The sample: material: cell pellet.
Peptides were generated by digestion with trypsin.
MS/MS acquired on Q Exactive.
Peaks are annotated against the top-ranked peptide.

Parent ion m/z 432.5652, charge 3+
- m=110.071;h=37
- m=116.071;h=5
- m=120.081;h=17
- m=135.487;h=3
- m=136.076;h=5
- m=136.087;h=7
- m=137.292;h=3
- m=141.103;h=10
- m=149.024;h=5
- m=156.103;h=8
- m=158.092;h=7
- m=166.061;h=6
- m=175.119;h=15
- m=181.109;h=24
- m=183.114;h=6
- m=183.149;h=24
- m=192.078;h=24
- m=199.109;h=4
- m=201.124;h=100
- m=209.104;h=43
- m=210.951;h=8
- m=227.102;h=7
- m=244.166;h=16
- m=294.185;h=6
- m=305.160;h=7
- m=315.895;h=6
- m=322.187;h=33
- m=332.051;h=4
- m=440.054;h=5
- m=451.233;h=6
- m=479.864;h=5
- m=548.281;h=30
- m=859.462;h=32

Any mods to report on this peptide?
None.

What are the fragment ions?
175.119  y1
322.187  y2
451.233  y3
548.281  y4
859.462  y7
158.092  y1-NH3
305.160  y2-NH3
201.124  a2
181.109  AH-CO internal
199.109  TP internal
209.104  AH internal
227.102  PE internal
110.071  imm(H)
120.081  imm(F)

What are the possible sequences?
DIAHPITPEFR [0.99]

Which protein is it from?
Putative septation protein SpoVG (spoVG, A0AA87TER2, Treponema medium), residues 59 to 69.